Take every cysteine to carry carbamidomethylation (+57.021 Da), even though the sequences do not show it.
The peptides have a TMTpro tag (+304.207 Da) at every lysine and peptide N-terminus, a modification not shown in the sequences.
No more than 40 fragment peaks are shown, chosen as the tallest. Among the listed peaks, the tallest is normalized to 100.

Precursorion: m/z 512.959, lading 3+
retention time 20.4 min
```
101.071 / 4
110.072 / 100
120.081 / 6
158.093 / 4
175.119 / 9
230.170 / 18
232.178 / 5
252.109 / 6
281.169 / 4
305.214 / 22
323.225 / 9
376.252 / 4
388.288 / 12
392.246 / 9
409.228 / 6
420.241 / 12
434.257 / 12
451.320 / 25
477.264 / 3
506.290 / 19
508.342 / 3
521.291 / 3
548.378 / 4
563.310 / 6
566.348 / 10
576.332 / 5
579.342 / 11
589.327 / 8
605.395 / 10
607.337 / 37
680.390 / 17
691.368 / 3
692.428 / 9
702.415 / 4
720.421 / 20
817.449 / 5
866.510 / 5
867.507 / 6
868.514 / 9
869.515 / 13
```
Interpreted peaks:
| m/z | ion |
|---|---|
| 451.320 | y1 +K |
| 566.348 | y2 +D |
| 680.390 | y3 +N |
| 817.449 | y4 +H |
| 409.228 | y4 2+ |
| 392.246 | b1 +S |
| 506.290 | b2 +N |
| 607.337 | b3 +T |
| 720.421 | b4 +L |
| 589.327 | b3-H2O |
| 702.415 | b4-H2O |
| 420.241 | b5-H2O 2+ |
| 477.264 | b6-H2O 2+ |
| 579.342 | a3 |
| 692.428 | a4 |
| 252.109 | HN internal |
| 110.072 | immonium H |
| 305.214 | tag ion |
Best hit: SNTLHNDK
Probability correct: 0.99
Not ruled out: n/a
Calculated monoisotopic mass: 1535.8553 Da; Intensity explained: 68%; Measured neutral mass: 1535.855 Da; Residues the ladder does not order: none

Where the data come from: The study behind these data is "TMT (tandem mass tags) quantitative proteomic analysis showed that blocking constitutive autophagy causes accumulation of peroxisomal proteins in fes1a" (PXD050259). Source species: Arabidopsis thaliana. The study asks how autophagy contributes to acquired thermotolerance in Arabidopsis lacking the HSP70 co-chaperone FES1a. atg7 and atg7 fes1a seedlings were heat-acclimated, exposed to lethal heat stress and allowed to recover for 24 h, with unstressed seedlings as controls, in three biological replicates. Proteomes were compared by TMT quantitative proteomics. Sample details: material: seedlings; medium: MS solid medium. The digest was prepared with trypsin. Fragmentation: HCD; instrument: Q Exactive HF.